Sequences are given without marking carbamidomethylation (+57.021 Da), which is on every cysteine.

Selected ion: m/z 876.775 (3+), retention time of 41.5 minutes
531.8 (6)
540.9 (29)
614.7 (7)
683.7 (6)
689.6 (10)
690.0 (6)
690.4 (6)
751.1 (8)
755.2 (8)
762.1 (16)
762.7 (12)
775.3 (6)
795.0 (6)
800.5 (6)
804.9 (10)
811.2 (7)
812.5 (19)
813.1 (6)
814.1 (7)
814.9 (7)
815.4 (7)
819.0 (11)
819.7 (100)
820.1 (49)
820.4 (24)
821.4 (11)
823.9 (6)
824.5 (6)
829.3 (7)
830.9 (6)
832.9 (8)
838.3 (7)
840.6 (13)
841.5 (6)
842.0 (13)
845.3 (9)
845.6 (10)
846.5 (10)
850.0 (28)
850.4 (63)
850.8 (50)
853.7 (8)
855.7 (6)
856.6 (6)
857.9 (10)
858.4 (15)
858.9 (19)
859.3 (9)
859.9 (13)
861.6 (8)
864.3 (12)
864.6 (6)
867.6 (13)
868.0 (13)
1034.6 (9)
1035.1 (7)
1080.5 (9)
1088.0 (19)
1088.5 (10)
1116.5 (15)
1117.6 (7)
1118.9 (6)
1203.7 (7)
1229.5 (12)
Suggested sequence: GNPQGPTEVGPKDLSAPVEGSHLEGR
Probability correct: 90%
Mods: none; Formula: C111H178N34O40; Matched intensity: 27%; Bonds covered: 9 of 25
Fragment annotation: y10^2 (540.9), y7 (755.2), b25^3 (819.0), y24^3 (819.7), y16^2 (846.5), y25^3 (857.9), b11 (1034.6), y10 (1080.5), y21^2 (1088.0), y22^2 (1116.5), y24^2 (1229.5)

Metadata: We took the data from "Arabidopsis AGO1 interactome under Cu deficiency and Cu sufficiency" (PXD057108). organism=Arabidopsis thaliana. Sample details: strain: Col-0; material: seedlings; time: 12 days growth; extract: Strep-Tactin affinity purification of TST-AGO1 complexes. Digestion was done with trypsin. Instrument and fragmentation method: Orbitrap Fusion, CID. Low-resolution MS/MS; allow 0.5 m/z on fragment masses.